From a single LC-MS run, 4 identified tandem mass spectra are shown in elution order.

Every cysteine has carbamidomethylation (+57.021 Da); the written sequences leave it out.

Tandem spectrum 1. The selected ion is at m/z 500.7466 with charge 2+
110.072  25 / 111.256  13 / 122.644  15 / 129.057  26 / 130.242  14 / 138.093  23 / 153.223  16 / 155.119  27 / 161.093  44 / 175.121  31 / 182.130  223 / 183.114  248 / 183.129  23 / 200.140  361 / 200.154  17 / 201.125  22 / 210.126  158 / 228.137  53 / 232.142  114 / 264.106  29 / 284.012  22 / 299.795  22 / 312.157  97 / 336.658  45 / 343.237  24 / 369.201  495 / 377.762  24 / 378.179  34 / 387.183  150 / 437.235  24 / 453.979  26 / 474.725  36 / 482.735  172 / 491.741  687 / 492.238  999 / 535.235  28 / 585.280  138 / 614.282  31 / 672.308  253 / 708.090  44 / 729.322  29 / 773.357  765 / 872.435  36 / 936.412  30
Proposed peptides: {"QVTSTDHGR": 0.99}
Fragment ions:
110.072  25 imm H / 111.256  13 n/a / 122.644  15 n/a / 129.057  26 n/a / 130.242  14 n/a / 138.093  23 n/a / 153.223  16 n/a / 155.119  27 n/a / 161.093  44 n/a / 175.121  31 y1 / 182.130  223 n/a / 183.114  248 internal VT-H2O / 183.129  23 n/a / 200.140  361 a2 / 200.154  17 n/a / 201.125  22 internal VT / 210.126  158 b2-H2O / 228.137  53 b2 / 232.142  114 y2 / 264.106  29 n/a / 284.012  22 n/a / 299.795  22 n/a / 312.157  97 b3-NH3 / 336.658  45 y6^2 / 343.237  24 n/a / 369.201  495 y3 / 377.762  24 n/a / 378.179  34 y7-H2O^2 / 387.183  150 y7^2 / 437.235  24 n/a / 453.979  26 n/a / 474.725  36 n/a / 482.735  172 n/a / 491.741  687 prec-H2O^2 / 492.238  999 prec-NH3^2 / 535.235  28 n/a / 585.280  138 y5 / 614.282  31 b6-H2O / 672.308  253 y6 / 708.090  44 n/a / 729.322  29 n/a / 773.357  765 y7 / 872.435  36 y8 / 936.412  30 n/a

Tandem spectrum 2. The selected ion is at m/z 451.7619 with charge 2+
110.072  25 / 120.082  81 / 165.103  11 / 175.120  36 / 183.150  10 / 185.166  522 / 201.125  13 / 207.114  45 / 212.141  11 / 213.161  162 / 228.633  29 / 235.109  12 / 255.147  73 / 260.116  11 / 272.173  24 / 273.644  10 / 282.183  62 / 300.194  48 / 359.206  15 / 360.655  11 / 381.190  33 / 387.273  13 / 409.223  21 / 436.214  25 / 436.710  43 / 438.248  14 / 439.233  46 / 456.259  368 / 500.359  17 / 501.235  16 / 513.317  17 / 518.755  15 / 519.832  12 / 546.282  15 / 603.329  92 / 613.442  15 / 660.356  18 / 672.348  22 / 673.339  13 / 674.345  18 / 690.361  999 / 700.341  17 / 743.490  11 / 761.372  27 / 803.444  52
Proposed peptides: {"VISFPSPR": 0.99}
Fragment ions:
110.072  25 n/a / 120.082  81 imm F / 165.103  11 n/a / 175.120  36 y1 / 183.150  10 n/a / 185.166  522 a2 / 201.125  13 internal IS / 207.114  45 internal SF-CO / 212.141  11 n/a / 213.161  162 b2 / 228.633  29 y4^2 / 235.109  12 internal SF / 255.147  73 y2-NH3 / 260.116  11 n/a / 272.173  24 y2 / 273.644  10 n/a / 282.183  62 b3-H2O / 300.194  48 b3 / 359.206  15 y3 / 360.655  11 n/a / 381.190  33 n/a / 387.273  13 n/a / 409.223  21 n/a / 436.214  25 n/a / 436.710  43 n/a / 438.248  14 y4-H2O / 439.233  46 y4-NH3 / 456.259  368 y4 / 500.359  17 n/a / 501.235  16 n/a / 513.317  17 n/a / 518.755  15 n/a / 519.832  12 n/a / 546.282  15 n/a / 603.329  92 y5 / 613.442  15 n/a / 660.356  18 n/a / 672.348  22 y6-H2O / 673.339  13 y6-NH3 / 674.345  18 n/a / 690.361  999 y6 / 700.341  17 n/a / 743.490  11 n/a / 761.372  27 n/a / 803.444  52 y7

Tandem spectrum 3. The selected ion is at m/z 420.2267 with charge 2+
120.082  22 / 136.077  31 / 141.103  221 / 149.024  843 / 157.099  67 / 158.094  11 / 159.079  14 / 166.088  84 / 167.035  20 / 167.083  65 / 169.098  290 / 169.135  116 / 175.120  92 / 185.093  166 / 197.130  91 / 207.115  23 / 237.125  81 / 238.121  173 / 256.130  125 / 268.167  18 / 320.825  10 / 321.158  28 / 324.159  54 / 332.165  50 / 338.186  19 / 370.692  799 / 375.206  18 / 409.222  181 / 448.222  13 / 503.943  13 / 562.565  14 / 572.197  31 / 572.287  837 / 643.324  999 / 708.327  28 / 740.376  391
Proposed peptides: {"VPAYAYR": 0.99}
Fragment ions:
120.082  22 n/a / 136.077  31 imm Y / 141.103  221 internal PA-CO / 149.024  843 n/a / 157.099  67 n/a / 158.094  11 y1-NH3 / 159.079  14 n/a / 166.088  84 n/a / 167.035  20 n/a / 167.083  65 n/a / 169.098  290 internal PA / 169.135  116 a2 / 175.120  92 y1 / 185.093  166 n/a / 197.130  91 b2 / 207.115  23 n/a / 237.125  81 n/a / 238.121  173 n/a / 256.130  125 n/a / 268.167  18 b3 / 320.825  10 n/a / 321.158  28 y2-NH3 / 324.159  54 n/a / 332.165  50 internal PAY / 338.186  19 y2 / 370.692  799 y6^2 / 375.206  18 n/a / 409.222  181 y3 / 448.222  13 n/a / 503.943  13 n/a / 562.565  14 n/a / 572.197  31 n/a / 572.287  837 y4 / 643.324  999 y5 / 708.327  28 n/a / 740.376  391 y6

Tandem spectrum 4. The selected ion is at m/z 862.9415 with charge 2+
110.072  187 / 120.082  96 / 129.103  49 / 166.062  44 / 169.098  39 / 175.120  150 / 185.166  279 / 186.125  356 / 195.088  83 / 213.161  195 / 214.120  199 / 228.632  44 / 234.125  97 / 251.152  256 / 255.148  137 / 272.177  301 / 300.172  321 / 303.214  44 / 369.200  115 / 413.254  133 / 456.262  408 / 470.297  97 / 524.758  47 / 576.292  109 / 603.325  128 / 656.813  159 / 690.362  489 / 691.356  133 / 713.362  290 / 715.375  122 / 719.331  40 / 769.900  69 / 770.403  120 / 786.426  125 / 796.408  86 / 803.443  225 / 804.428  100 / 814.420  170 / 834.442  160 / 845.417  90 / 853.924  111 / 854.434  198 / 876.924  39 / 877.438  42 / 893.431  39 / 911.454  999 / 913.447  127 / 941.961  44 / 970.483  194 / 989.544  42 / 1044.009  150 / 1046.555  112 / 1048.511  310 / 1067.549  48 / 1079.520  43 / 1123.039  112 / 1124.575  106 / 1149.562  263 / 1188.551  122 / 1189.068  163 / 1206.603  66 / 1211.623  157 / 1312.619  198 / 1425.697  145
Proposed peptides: {"WLLYTHPTHSWQR": 0.99}
Fragment ions:
110.072  187 imm H / 120.082  96 n/a / 129.103  49 n/a / 166.062  44 n/a / 169.098  39 n/a / 175.120  150 y1 / 185.166  279 n/a / 186.125  356 n/a / 195.088  83 n/a / 213.161  195 n/a / 214.120  199 n/a / 228.632  44 n/a / 234.125  97 n/a / 251.152  256 n/a / 255.148  137 n/a / 272.177  301 a2 / 300.172  321 b2 / 303.214  44 n/a / 369.200  115 n/a / 413.254  133 b3 / 456.262  408 n/a / 470.297  97 n/a / 524.758  47 y8^2 / 576.292  109 y4 / 603.325  128 n/a / 656.813  159 y10^2 / 690.362  489 n/a / 691.356  133 n/a / 713.362  290 y5 / 715.375  122 n/a / 719.331  40 n/a / 769.900  69 y12^2 / 770.403  120 y12^2 13C / 786.426  125 a6 / 796.408  86 b6-H2O / 803.443  225 n/a / 804.428  100 n/a / 814.420  170 b6 / 834.442  160 n/a / 845.417  90 n/a / 853.924  111 prec-H2O^2 / 854.434  198 prec-NH3^2 / 876.924  39 n/a / 877.438  42 n/a / 893.431  39 y7-H2O / 911.454  999 y7 / 913.447  127 n/a / 941.961  44 n/a / 970.483  194 n/a / 989.544  42 n/a / 1044.009  150 n/a / 1046.555  112 n/a / 1048.511  310 y8 / 1067.549  48 n/a / 1079.520  43 n/a / 1123.039  112 n/a / 1124.575  106 n/a / 1149.562  263 n/a / 1188.551  122 n/a / 1189.068  163 n/a / 1206.603  66 n/a / 1211.623  157 n/a / 1312.619  198 y10 / 1425.697  145 y11

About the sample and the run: This sample is of Homo sapiens origin. MS2 fragmentation method: HCD.